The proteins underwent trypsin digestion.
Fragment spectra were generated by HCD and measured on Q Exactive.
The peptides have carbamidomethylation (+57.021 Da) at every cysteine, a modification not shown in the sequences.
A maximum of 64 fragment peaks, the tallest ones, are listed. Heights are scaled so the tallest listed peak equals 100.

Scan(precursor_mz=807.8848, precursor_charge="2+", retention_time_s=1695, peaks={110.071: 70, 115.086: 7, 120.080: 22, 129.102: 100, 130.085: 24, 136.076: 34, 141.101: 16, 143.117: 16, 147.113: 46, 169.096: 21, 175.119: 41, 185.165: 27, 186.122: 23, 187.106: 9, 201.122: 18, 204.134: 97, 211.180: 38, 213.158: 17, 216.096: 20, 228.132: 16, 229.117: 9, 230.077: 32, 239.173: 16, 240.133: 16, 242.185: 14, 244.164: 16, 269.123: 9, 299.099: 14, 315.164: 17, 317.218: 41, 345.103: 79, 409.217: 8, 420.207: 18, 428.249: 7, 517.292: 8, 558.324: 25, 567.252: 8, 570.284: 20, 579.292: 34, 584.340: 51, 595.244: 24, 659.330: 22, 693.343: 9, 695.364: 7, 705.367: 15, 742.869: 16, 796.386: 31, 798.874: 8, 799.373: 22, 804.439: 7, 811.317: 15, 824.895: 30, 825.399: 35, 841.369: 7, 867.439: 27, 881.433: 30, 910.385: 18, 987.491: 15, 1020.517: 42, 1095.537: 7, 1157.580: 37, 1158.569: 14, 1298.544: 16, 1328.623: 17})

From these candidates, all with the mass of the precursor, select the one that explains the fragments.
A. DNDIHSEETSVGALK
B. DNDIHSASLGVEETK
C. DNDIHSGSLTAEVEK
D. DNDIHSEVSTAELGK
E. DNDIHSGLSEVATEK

Selected: D, DNDIHSEVSTAELGK.

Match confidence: very high
Peak identities:
* 147.113 = y1
* 204.134 = y2
* 317.218 = y3
* 517.292 = y5
* 705.367 = y7
* 804.439 = y8
* 1020.517 = y10
* 1157.580 = y11
* 579.292 = y11(2+)
* 693.343 = y13(2+)
* 230.077 = b2
* 345.103 = b3
* 595.244 = b5
* 811.317 = b7
* 910.385 = b8
* 1298.544 = b12
* 129.102 = y1-18
* 130.085 = y1-17
* 186.122 = y2-18
* 187.106 = y2-17
* 428.249 = y4-18
* 570.284 = y11-18(2+)
* 567.252 = a5
* 798.874 = parent-18(2+)
* 799.373 = parent-17(2+)
* 201.122 = internal-DI-28
* 229.117 = internal-DI
* 110.071 = imm(H)